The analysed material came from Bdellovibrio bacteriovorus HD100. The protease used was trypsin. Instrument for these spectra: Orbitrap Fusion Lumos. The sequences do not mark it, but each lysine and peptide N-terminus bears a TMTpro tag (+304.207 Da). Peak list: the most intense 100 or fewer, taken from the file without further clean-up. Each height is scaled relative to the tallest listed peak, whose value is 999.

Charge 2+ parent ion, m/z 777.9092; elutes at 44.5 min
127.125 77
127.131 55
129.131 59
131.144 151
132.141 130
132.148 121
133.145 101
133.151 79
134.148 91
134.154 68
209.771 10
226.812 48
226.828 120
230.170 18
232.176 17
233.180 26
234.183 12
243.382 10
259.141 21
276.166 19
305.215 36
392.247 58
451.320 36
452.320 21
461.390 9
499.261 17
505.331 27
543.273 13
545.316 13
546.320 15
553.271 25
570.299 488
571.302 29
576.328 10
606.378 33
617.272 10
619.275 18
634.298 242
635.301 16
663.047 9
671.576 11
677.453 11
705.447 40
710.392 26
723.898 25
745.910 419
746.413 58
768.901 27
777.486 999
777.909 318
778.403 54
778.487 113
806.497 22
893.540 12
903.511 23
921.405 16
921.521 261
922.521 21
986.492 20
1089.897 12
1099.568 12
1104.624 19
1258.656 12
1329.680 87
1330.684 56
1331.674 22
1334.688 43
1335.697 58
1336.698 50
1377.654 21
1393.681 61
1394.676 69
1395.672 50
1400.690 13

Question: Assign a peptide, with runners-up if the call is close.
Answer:
#1 SITVTDPNM[Oxidation]TR: very high

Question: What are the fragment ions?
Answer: reporter ion (127.125), reporter ion (127.131), reporter ion (129.131), reporter ion (131.144), reporter ion (132.141), reporter ion (132.148), reporter ion (133.145), reporter ion (133.151), reporter ion (134.148), reporter ion (134.154), y2-NH3+ (259.141), y2+ (276.166), tag ion (305.215), b1+ (392.247), b2+ (505.331), y5-CH4SO+ (570.299), y5-CH4SO+ isotope (571.302), b3+ (606.378), y5-NH3+ (617.272), y5+ (634.298), y5+ isotope (635.301), a4+ (677.453), b4+ (705.447), precursor-CH4SO++ (745.910), precursor-CH4SO++ isotope (746.413), precursor-H2O++ (768.901), precursor++ (777.909), b5+ (806.497), b6-H2O+ (903.511), b6+ (921.521), b6+ isotope (922.521), y9-CH4SO+ (986.492), y10-CH4SO+ (1099.568)

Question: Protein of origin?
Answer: UDP-glucose 4-epimerase (capE, Q6MME2), residues 190 to 200.